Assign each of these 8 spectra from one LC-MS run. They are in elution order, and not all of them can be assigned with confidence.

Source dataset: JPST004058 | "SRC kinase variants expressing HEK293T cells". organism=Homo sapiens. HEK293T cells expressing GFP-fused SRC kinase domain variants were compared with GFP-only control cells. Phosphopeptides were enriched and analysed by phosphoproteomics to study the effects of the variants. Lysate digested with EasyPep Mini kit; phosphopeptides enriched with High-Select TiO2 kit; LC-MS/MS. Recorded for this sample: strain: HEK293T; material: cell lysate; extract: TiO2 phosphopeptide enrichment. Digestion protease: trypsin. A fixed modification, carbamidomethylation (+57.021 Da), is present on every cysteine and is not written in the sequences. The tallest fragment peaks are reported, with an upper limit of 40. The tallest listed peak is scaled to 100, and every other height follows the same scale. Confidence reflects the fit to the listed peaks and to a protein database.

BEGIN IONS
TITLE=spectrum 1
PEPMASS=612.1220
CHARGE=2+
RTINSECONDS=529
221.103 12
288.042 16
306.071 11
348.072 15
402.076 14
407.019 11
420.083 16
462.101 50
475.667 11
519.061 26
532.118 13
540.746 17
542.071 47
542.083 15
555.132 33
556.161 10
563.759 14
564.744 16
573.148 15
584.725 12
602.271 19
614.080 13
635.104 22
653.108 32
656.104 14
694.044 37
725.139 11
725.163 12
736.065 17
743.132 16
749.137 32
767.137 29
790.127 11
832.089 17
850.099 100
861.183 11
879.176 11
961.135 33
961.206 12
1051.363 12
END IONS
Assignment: no confident match

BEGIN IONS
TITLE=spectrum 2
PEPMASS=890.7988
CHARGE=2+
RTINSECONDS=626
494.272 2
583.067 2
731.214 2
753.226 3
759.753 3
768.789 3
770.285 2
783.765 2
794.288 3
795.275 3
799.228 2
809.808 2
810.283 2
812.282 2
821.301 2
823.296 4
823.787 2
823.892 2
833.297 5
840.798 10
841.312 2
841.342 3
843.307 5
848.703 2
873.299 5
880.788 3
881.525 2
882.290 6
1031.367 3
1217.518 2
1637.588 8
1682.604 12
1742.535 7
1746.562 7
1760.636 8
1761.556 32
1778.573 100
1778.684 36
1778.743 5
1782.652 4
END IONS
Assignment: T(ph)EPNGGGES(ph)ANGGGECK
Match confidence: 50%
Competing matches: another sequence or form (prob. 50%)
Peak assignments:
prec-NH3++: 882.29

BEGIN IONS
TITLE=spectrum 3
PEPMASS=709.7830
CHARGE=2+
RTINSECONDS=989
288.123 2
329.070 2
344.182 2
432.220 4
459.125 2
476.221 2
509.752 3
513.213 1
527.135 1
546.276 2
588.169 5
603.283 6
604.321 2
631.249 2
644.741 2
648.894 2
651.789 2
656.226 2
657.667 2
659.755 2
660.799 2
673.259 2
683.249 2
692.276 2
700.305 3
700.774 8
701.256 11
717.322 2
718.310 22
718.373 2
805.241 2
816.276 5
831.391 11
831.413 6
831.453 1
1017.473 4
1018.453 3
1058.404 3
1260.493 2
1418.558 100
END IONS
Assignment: unassigned

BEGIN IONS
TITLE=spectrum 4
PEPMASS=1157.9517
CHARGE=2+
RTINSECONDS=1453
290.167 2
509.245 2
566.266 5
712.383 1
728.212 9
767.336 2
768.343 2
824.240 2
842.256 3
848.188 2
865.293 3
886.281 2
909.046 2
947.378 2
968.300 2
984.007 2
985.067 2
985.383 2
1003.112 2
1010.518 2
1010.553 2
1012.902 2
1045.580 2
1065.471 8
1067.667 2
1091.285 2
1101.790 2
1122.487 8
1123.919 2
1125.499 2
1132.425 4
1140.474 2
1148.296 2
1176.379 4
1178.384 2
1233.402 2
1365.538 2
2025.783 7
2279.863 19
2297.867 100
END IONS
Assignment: unidentified

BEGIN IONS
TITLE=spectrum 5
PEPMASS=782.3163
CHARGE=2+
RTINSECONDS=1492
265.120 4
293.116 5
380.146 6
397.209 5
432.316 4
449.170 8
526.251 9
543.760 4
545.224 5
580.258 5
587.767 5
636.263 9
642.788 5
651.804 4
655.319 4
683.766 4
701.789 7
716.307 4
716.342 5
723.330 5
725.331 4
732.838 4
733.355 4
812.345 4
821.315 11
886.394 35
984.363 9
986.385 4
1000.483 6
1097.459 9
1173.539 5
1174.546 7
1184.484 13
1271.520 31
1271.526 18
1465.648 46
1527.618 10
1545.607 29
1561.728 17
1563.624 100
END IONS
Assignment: unassigned

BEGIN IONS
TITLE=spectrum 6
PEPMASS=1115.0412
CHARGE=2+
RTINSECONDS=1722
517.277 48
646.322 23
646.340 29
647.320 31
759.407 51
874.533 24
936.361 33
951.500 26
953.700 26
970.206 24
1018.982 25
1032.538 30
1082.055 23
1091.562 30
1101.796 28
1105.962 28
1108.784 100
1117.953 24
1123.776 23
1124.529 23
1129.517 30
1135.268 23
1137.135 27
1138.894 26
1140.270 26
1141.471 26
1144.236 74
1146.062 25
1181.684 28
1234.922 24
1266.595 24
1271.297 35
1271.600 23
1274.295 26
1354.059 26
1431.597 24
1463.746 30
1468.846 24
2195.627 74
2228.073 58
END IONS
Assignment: no peptide assigned

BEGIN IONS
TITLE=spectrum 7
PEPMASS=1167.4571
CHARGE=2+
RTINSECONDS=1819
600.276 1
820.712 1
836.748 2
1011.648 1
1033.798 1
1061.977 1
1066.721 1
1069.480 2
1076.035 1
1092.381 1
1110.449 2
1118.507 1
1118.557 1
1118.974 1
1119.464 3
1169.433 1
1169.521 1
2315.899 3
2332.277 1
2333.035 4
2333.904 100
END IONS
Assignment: not identified

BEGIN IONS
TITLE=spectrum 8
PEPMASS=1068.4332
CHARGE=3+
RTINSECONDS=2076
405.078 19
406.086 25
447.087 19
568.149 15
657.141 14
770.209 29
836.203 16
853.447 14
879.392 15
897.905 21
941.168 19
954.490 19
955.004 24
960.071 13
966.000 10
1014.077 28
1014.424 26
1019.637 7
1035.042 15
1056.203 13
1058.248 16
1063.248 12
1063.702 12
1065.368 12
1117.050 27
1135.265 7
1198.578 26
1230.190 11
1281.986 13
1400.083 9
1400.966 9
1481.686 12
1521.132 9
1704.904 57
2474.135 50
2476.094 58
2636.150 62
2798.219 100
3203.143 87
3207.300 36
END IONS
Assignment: unidentified